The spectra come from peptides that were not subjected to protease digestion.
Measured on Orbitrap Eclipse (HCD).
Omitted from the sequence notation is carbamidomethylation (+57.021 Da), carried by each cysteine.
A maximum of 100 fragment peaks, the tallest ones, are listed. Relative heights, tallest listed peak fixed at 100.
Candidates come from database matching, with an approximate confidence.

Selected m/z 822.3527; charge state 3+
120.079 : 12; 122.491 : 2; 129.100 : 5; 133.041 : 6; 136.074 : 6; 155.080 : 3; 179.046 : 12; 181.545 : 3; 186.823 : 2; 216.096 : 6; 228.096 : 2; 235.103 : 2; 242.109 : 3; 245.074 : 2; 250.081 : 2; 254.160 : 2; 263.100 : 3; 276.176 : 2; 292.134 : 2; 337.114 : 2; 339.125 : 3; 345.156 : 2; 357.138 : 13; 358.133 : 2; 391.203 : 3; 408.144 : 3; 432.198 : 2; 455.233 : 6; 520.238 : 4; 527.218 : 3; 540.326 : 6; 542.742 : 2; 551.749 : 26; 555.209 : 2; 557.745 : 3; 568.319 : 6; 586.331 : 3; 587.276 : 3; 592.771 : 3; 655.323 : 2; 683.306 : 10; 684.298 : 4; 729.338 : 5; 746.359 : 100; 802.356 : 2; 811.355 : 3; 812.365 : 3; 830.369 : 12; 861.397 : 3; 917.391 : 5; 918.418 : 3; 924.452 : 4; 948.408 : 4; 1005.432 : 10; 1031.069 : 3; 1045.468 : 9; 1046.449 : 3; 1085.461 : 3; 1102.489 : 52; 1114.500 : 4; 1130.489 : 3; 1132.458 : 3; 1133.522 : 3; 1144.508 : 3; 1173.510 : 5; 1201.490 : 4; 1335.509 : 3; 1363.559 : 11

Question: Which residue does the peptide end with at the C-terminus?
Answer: Cysteine, written C.

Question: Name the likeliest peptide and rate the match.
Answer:
  KFDEYFSQSCAPGSDPRSNLC | 99%

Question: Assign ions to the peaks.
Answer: 120.079: immonium F, 133.041: immonium C(cam), 136.074: immonium Y, 155.080: internal PG, 179.046: y1+, 216.096: internal SQ, 245.074: internal DE, 254.160: internal PR, 263.100: internal FD, 276.176: b2+, 292.134: y2+, 357.138: internal PGSD, 391.203: b3+, 455.233: internal PRSN, 520.238: b4+, 542.742: y10-H2O++, 551.749: y10++, 555.209: internal FDEY, 557.745: b9-H2O++, 568.319: internal PRSNL, 587.276: y11++, 683.306: b5+, 729.338: y6-NH3+, 746.359: y6+, 812.365: b6-H2O+, 830.369: b6+, 861.397: y7+, 917.391: b7+, 948.408: y8+, 1005.432: y9+, 1045.468: b8+, 1085.461: y10-NH3+, 1102.489: y10+, 1114.500: b9-H2O+, 1173.510: y11+, 1363.559: b11+

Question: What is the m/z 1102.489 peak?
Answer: The peak at m/z 1102.489 belongs to y10+, i.e. the last 10 residues (PGSDPRSNLC), charge 1+.